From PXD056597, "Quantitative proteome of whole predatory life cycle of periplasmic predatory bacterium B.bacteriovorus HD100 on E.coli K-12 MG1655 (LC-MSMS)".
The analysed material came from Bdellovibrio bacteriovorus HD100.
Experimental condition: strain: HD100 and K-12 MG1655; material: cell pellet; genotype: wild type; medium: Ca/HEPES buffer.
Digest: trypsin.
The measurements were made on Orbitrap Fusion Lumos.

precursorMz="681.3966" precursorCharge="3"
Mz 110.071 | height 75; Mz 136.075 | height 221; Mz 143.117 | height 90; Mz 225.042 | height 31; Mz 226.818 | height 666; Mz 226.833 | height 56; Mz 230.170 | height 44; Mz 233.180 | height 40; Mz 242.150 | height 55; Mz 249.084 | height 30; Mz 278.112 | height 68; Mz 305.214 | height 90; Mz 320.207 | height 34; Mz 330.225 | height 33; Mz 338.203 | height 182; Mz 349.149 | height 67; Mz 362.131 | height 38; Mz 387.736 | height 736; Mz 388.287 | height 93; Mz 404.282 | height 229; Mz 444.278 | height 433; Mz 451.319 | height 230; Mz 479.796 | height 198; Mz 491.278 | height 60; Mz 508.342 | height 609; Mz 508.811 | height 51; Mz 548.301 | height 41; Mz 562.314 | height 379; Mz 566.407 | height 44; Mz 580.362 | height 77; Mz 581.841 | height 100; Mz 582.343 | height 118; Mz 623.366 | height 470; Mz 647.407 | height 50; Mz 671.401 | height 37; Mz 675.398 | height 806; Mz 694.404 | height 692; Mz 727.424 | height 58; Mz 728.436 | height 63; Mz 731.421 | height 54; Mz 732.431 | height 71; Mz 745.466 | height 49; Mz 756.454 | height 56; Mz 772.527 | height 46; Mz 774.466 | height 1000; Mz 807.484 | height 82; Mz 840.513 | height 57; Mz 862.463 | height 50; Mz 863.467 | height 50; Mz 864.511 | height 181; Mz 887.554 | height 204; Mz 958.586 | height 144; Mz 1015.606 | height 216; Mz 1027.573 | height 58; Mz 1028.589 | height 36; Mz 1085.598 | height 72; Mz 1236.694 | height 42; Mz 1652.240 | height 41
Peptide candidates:
#1 (tmtpro)-GAEIVLAGYGIADGK(tmtpro) [98%]
Mods: a TMTpro tag on the N-terminus and a TMTpro tag on K15
Chemical formula: C80[13C]14H154N18[15N]4O27
Precursor mass error: -1.2 ppm
Intensity explained: 57%
Backbone bonds with an ion: 12 of 14
Protein: Secreted trypsin-like serine protease (Bd3481, Q6MHQ9)
Position in protein: 189-203
Species: Bdellovibrio bacteriovorus
Order not shown by the fragments: G1-E3
Annotated peaks: {"136.075": "imm Y", "242.150": "int. LAG", "278.112": "int. GYG", "305.214": "cleaved tag", "349.149": "int. AGYG", "451.319": "y1", "508.342": "y2", "562.314": "b3", "623.366": "y3", "647.407": "a4", "675.398": "b4", "694.404": "y4", "756.454": "b5-H2O", "774.466": "b5", "807.484": "y5", "864.511": "y6", "887.554": "b6", "958.586": "b7", "1015.606": "b8", "1027.573": "y7"}